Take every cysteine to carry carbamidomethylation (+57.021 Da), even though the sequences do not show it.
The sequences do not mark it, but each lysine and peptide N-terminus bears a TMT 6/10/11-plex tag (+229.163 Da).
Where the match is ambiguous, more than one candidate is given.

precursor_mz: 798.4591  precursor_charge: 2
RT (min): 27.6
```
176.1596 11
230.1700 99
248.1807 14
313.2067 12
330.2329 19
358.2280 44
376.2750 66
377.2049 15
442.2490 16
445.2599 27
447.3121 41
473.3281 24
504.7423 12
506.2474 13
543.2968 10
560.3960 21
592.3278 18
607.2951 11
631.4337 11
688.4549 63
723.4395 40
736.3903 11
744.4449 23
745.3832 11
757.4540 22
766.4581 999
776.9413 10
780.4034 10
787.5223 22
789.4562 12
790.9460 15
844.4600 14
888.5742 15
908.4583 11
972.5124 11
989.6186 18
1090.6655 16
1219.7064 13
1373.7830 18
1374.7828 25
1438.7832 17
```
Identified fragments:
376.2750 → y1
447.3121 → y2
560.3960 → y3
631.4337 → y4
688.4549 → y5
787.5223 → y6
888.5742 → y7
989.6186 → y8
1090.6655 → y9
1219.7064 → y10
377.2049 → b1
506.2474 → b2
607.2951 → b3
908.4583 → b6
442.2490 → b2-CH4SO
543.2968 → b3-CH4SO
844.4600 → b6-CH4SO
972.5124 → b8-CH4SO
766.4581 → p-CH4SO++
789.4562 → p-H2O++
230.1700 → whole tag
Candidates:
  M(+15.99)ETTTVGALAK (confidence 0.99)
Chemical formula: C63[13C]8H124N14[15N]2O22S
Monoisotopic mass: 1594.9006 Da
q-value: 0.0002
Taxon: Oceanidesulfovibrio marinus
Order taken from the database: none

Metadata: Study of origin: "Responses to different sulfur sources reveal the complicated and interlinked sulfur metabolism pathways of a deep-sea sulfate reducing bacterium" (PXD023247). Organism(s): Oceanidesulfovibrio marinus. Sample conditions: run type: fraction series; strain: CS1; material: cells. The sample was digested using trypsin. Spectra were recorded on Q Exactive Plus using HCD fragmentation.